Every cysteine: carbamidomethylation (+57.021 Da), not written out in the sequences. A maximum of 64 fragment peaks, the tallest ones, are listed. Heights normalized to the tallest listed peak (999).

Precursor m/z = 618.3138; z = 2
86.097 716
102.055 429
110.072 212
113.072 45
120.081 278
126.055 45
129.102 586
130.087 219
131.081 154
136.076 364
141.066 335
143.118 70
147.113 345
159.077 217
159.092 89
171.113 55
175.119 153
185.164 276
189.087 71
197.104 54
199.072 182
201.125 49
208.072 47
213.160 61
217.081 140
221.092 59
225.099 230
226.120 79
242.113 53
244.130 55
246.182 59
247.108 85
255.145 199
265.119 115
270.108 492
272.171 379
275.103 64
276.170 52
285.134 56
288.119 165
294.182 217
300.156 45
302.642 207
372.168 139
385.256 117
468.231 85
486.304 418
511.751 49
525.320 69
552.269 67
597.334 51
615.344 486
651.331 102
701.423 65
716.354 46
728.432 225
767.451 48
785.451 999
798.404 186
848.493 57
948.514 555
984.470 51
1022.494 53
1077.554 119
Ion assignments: 175.119 is y1 +R, 272.171 is y2 +P, 385.256 is y3 +L, 486.304 is y4 +T, 615.344 is y5 +E, 728.432 is y6 +L, 785.451 is y7 +G, 948.514 is y8 +Y, 1077.554 is y9 +E, 159.077 is b2 +AS, 288.119 is b3 +E, 255.145 is y2-NH3, 597.334 is y5-H2O, 141.066 is b2-H2O, 270.108 is b3-H2O, 131.081 is a2, 143.118 is int GL-CO, 171.113 is int GL, 189.087 is int SE-CO, 199.072 is int SE-H2O, 217.081 is int SE, 221.092 is int YG, 300.156 is int GLE, 86.097 is immonium L/I, 102.055 is immonium E, 136.076 is immonium Y
Peptide candidates:
1. ASEYGLETLPR (high, 90%)
Share of listed intensity explained: 61%
Cleavages seen: 9 of 10
Source protein: Ubiquitin protein ligase BRE1 (EmuJ_000836300, A0A068YBV6)
Protein's organism: Echinococcus multilocularis
Neutral mass: 1234.613 Da
Order not shown by the fragments: A1-S2
Probable second peptide in the scan: LVSHFVEEFK, 2+, precursor 617.83. Ions: 147.113 is y1, 213.160 is b2, 294.182 is y2, 552.269 is y4, 651.331 is y5, 798.404 is y6, 1022.494 is y8

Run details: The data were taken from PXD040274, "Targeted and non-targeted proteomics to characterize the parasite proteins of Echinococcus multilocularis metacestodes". The specimen is from Echinococcus multilocularis. Conditions of this sample: material: metacestode vesicle tissue; method: nanoLC C18, Q Exactive, data-dependent label-free. Digestion enzyme: trypsin. The method of fragmentation was HCD.